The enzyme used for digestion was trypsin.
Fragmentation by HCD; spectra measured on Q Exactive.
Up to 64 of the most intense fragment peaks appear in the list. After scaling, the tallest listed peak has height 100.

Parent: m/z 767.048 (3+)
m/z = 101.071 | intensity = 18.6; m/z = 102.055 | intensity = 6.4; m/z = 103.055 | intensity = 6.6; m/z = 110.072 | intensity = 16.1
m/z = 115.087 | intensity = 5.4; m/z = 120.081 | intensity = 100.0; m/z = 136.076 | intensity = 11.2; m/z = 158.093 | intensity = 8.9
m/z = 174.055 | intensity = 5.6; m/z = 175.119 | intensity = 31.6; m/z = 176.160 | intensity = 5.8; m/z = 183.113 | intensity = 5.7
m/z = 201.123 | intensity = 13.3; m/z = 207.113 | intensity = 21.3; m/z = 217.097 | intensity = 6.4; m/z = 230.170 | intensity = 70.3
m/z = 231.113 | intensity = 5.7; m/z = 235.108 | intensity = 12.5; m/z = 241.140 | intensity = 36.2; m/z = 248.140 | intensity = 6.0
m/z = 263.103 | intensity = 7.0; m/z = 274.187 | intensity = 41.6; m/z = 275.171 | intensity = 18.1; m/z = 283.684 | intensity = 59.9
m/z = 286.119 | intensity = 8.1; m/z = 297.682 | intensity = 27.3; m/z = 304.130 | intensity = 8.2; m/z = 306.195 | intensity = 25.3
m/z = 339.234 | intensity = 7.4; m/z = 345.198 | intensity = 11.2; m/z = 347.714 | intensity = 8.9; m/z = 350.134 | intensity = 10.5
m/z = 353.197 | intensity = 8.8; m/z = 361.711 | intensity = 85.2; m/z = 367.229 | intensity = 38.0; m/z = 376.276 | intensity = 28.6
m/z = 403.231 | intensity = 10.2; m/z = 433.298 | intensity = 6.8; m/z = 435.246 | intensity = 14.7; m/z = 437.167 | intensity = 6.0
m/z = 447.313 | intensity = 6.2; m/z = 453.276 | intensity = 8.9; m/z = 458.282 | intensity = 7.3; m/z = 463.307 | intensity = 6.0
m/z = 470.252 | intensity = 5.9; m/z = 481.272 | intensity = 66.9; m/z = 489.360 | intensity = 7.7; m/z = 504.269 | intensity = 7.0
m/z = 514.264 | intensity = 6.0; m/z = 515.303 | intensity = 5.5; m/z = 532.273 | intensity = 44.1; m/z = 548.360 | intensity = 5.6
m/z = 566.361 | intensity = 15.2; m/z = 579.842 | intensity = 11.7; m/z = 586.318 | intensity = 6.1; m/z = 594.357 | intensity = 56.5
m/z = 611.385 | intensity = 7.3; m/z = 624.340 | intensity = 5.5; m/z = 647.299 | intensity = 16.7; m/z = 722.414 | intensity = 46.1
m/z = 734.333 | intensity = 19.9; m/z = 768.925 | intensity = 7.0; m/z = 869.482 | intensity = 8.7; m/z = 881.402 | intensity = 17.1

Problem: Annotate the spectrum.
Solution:
| m/z | ion |
|---|---|
| 101.071 | immonium Q |
| 102.055 | immonium E |
| 110.072 | immonium H |
| 120.081 | immonium F |
| 158.093 | y1-NH3+ |
| 175.119 | y1+ |
| 207.113 | int. FS-CO |
| 217.097 | int. FS-H2O |
| 230.170 | tag ion |
| 235.108 | int. FS |
| 241.140 | b2++ |
| 263.103 | int. FD |
| 274.187 | y2+ |
| 297.682 | b3++ |
| 339.234 | a1+ |
| 350.134 | int. SFD |
| 353.197 | b4-NH3++ |
| 361.711 | b4++ |
| 367.229 | b1+ |
| 403.231 | y3+ |
| 435.246 | b5++ |
| 437.167 | int. SSFD |
| 453.276 | a2+ |
| 470.252 | b6-NH3++ |
| 481.272 | b2+ |
| 514.264 | y4-H2O+ |
| 532.273 | y4+ |
| 566.361 | a3+ |
| 594.357 | b3+ |
| 647.299 | y5+ |
| 722.414 | b4+ |
| 734.333 | y6+ |
| 869.482 | b5+ |
| 881.402 | y7+ |

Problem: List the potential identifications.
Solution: [+229.1629]-HNIQFSSFDIFSDEEVR
Assignment confidence: 99%